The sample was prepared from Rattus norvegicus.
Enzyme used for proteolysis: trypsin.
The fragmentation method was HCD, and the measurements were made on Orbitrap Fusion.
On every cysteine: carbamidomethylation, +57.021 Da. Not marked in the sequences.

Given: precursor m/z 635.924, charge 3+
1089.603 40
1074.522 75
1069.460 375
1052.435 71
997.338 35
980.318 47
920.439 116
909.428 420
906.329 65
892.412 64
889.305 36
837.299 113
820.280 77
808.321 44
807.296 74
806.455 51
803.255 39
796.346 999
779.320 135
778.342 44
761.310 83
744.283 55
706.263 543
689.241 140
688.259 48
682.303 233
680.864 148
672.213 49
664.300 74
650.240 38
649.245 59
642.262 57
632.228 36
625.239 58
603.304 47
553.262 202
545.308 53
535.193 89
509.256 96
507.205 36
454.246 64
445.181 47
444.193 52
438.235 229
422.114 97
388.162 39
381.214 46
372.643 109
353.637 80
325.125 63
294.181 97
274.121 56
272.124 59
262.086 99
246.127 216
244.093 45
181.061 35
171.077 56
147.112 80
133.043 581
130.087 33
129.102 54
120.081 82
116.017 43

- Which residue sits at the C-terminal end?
  K (lysine).

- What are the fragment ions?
  796.346 = y7 | 133.043 = Imm-C(cam) | 706.263 = b6 | 909.428 = y8 | 1069.460 = y9 | 682.303 = y6 | 438.235 = y4 | 246.127 = int(CL-CO) | 553.262 = y5 | 689.241 = b6-NH3 | 779.320 = y7-NH3 | 837.299 = b7 | 262.086 = b2 | 294.181 = y2 | 422.114 = b3 | 535.193 = b4 | 120.081 = Imm-F | 147.112 = y1 | 820.280 = b7-NH3 | 664.300 = y6-H2O | 1052.435 = y9-NH3 | 892.412 = y8-NH3 | 649.245 = b5 | 642.262 = b6-CH4SO | 274.121 = int(CL) | 129.102 = y1-H2O | 688.259 = b6-H2O | 980.318 = b8-NH3 | 381.214 = y3 | 244.093 = int(NE) | 778.342 = y7-H2O | 388.162 = int(CLN) | 507.205 = a4 | 997.338 = b8 | 130.087 = y1-NH3

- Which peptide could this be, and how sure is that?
  NM[Oxidation]CLNGMCINEDGSFK
Posterior probability: 0.99

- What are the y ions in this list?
  y1, y2, y3, y4, y5, y6, y7, y8 and y9.

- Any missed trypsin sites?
  Zero missed sites.

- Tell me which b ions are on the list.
  b2, b3, b4, b5, b6, b7 and b8.